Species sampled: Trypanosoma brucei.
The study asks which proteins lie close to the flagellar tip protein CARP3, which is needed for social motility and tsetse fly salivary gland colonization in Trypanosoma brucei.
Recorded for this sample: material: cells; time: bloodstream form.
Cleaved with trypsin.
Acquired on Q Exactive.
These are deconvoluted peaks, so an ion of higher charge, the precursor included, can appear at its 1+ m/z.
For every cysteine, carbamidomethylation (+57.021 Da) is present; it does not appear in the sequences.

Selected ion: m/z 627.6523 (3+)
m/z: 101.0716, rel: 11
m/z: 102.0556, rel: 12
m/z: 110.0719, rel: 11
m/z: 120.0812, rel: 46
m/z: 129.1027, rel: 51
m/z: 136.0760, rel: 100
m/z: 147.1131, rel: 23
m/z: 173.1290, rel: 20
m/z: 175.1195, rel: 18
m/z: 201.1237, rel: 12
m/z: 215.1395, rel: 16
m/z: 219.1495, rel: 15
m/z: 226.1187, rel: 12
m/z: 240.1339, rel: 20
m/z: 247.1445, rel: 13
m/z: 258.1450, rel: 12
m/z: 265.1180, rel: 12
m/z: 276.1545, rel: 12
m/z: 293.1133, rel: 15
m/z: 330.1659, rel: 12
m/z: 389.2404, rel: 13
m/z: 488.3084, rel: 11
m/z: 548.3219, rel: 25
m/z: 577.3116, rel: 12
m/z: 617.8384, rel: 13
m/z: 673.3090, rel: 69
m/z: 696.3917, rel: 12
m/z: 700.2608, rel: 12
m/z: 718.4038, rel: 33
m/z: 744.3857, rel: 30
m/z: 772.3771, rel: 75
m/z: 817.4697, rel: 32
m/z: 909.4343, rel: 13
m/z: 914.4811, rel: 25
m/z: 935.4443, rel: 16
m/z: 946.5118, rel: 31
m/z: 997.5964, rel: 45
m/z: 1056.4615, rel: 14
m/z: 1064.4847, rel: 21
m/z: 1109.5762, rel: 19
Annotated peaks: 102.0556 (imm E), 129.1027 (y_1-H2O), 136.0760 (imm Y), 147.1131 (y_1), 173.1290 (int VT-CO), 201.1237 (int VT), 258.1450 (y_2-H2O), 265.1180 (int YE-CO), 276.1545 (y_2), 293.1133 (int YE), 330.1659 (int EVT), 389.2404 (y_3), 488.3084 (y_4), 673.3090 (b_6), 718.4038 (y_6), 744.3857 (a_7), 772.3771 (b_7), 817.4697 (y_7), 935.4443 (b_8), 946.5118 (y_8), 1064.4847 (b_9), 1109.5762 (y_9)
Best match: M[Oxidation]RPGTNVYEVTEVIEK (98%)
PTMs: oxidation on M1
Monoisotopic mass: 1879.9350 Da
Explained intensity: 65%
Cleavages seen: 9 of 15
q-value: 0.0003
Protein: Aminopeptidase, putative (Tb10.61.1870, Q387N9)
Protein positions: 174-189
Organism: Trypanosoma brucei
Measured neutral mass: 1879.935 Da
Order not shown by the fragments: M1-N6, T11-E12